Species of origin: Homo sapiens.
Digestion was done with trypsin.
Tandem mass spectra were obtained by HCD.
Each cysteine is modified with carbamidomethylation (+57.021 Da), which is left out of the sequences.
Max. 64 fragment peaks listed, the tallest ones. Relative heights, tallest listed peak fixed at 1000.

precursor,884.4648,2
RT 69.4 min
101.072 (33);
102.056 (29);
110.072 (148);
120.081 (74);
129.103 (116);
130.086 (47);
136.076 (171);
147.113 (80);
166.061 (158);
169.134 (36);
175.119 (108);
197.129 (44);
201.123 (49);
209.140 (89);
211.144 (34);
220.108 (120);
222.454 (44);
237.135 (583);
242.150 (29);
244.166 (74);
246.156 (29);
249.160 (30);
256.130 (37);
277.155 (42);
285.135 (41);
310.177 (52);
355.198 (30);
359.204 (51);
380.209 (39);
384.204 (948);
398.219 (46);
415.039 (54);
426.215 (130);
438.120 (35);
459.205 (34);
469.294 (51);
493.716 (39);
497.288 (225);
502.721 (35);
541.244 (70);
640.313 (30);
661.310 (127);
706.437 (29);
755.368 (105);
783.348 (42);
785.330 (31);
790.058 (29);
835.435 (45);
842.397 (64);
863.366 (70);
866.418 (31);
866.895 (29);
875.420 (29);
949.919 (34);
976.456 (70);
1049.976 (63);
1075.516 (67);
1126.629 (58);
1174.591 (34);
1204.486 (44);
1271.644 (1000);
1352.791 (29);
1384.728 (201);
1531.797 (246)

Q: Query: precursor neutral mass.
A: The m/z less the proton mass (1.00728), all multiplied by 2, is 1766.915 Da.

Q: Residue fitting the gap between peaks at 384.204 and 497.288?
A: Measured gap 113.084 versus residue mass 113.084: a match to leucine or isoleucine (L/I).

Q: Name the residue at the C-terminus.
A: R (arginine).

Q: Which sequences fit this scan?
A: VHFLPVVISDNGMPSR
Probability correct: 99%
Not ruled out: nothing close

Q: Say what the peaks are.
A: imm. H 110.07; imm. F 120.08; int PV-CO 169.13; y(1)+ 175.12; int PV 197.13; int IS 201.12; a(2)+ 209.14; int LP 211.14; b(2)+ 237.14; int HF 285.14; y(3)+ 359.20; b(3)+ 384.20; int HFL 398.22; a(4)+ 469.29; b(4)+ 497.29; y(6)+ 661.31; y(8)+ 863.37; y(9)+ 976.46; y(10)+ 1075.52; y(11)+ 1174.59; y(12)+ 1271.64; y(13)+ 1384.73; y(14)+ 1531.80

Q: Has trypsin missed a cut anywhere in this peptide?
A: No missed sites.

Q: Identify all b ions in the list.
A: b2, b3 and b4.

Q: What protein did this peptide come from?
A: Cadherin-5 (CDH5, P33151), residues 550 to 565.